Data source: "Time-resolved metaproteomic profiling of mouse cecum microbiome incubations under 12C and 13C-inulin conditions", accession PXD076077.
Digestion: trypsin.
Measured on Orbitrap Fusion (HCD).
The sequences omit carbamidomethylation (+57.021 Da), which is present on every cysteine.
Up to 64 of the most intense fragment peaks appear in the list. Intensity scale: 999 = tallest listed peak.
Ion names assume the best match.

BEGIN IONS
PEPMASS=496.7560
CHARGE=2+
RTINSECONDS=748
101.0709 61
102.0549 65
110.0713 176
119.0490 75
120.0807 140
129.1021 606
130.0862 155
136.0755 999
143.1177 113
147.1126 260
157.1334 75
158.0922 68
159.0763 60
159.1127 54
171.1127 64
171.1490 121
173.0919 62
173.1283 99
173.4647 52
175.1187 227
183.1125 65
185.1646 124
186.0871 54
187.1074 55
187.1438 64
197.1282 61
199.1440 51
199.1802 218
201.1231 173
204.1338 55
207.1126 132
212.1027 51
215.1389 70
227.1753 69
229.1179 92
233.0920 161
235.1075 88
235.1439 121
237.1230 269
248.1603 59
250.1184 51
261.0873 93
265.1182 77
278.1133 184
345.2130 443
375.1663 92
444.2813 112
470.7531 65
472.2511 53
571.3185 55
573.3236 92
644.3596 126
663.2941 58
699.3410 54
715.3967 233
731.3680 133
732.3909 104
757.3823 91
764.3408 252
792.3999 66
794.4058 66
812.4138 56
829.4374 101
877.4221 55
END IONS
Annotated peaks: 147.1126 = y1 +K | 248.1603 = y2 +T | 345.2130 = y3 +P | 444.2813 = y4 +V | 573.3236 = y5 +E | 644.3596 = y6 +A | 715.3967 = y7 +A | 829.4374 = y8 +N | 278.1133 = b2 +YN | 129.1021 = y1-H2O | 130.0862 = y1-NH3 | 812.4138 = y8-NH3 | 261.0873 = b2-NH3 | 250.1184 = a2 | 102.0549 = immonium E | 136.0755 = immonium Y
Proposed peptide: YNAAEVPTK
Chance of being right: 0.99
Calculated monoisotopic mass: 991.4975 Da | Precursor error: -0.0 ppm | Matched intensity: 44% | Backbone bonds with an ion: 8 of 8 | Order not fixed by the main ion series: none